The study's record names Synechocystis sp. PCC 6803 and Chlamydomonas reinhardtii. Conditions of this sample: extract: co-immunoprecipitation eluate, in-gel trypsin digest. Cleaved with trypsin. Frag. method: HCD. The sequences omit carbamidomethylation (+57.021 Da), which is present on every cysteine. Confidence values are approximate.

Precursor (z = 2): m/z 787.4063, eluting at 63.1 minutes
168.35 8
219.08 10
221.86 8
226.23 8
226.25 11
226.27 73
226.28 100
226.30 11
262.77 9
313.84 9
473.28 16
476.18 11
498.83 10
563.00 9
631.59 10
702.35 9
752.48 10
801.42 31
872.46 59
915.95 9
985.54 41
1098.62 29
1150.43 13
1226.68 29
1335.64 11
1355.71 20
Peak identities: y4 = 473.28, y7 +AQE = 801.42, y8 +A = 872.46, y9 +L = 985.54, y10 +L = 1098.62, y12 +GA = 1226.68, y13 +E = 1355.71, b2 +AM(ox) = 219.08, b5 +EGA = 476.18, b7 +LL = 702.35
Suggested sequence: AM(ox)EGALLAAQEQVAR 0.99
Mods: oxidation on M2 | Calculated monoisotopic mass: 1572.7930 Da | Mass error: +3.2 ppm | Intensity explained: 45% | Backbone bonds with an ion: 7 of 14 | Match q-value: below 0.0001 | Observed mass: 1572.798 Da